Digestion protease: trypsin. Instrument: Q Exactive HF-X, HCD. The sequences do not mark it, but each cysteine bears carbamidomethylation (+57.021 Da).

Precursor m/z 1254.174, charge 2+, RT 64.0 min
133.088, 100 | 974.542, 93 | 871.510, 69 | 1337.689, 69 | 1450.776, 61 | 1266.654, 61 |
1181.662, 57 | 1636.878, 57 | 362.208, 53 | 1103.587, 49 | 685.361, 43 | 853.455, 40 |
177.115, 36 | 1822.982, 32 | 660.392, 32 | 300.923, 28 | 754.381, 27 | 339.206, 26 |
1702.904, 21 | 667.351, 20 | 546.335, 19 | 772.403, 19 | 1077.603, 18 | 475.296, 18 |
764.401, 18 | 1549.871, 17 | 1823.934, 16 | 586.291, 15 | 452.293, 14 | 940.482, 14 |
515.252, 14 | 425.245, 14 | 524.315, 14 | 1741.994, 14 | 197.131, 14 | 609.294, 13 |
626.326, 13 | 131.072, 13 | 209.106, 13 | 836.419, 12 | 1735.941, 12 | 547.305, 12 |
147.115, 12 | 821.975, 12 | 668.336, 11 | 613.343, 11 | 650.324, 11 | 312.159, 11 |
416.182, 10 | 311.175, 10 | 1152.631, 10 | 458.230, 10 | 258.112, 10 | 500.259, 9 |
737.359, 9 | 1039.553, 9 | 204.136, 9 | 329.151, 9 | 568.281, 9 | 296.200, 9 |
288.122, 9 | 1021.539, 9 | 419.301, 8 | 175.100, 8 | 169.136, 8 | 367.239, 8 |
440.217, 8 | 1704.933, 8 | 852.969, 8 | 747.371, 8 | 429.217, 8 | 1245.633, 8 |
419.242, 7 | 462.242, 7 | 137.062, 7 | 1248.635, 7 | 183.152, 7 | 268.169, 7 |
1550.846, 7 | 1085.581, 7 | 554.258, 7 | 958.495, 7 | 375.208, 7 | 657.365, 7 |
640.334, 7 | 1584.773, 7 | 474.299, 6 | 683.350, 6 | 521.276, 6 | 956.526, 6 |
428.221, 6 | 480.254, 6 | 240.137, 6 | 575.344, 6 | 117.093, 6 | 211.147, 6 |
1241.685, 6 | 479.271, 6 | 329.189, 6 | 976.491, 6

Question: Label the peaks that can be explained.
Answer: 147.12 = y1 | 183.15 = PI-CO internal | 204.14 = y2 | 211.15 = PI internal | 240.14 = b3-H2O | 258.11 = EQ internal | 288.12 = SAE internal | 311.18 = b4-H2O | 329.15 = AEQ internal | 329.19 = b4 | 362.21 = y4 | 416.18 = SAEQ internal | 428.22 = AEQV internal | 429.22 = PIW[+31.9898] internal | 440.22 = b5-H2O | 458.23 = b5 | 475.30 = y5 | 500.26 = PIW[+31.9898]A internal | 546.34 = y6 | 568.28 = b6-H2O | 586.29 = b6 | 613.34 = PIW[+31.9898]AI internal | 657.37 = a7 | 667.35 = b7-H2O | 668.34 = b7-NH3 | 685.36 = b7 | 747.37 = y7-NH3 | 754.38 = b8-H2O | 764.40 = y7 | 853.46 = b9-H2O | 940.48 = b10-H2O | 956.53 = y9-H2O | 958.50 = b10 | 974.54 = y9 | 1039.55 = b11-H2O | 1085.58 = y10-H2O | 1103.59 = y10 | 1152.63 = b12-H2O | 1241.69 = b13 | 1248.64 = y11-H2O | 1266.65 = y11 | 1337.69 = y12 | 1450.78 = y13 | 1636.88 = y15 | 1735.94 = y16 | 1822.98 = y17

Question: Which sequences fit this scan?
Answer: GLSAEQVSVSVLAYEPIW[+31.9898]AIGTGK - highly likely, 90%

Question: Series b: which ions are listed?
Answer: b4, b5, b6, b7, b10 and b13.

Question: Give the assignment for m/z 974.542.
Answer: mz=974.542; ion=y9; description=the last 9 residues (PIWAIGTGK), charge 1+

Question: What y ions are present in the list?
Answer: y1, y2, y4, y5, y6, y7, y9, y10, y11, y12, y13, y15, y16 and y17.

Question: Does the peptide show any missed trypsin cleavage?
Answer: No.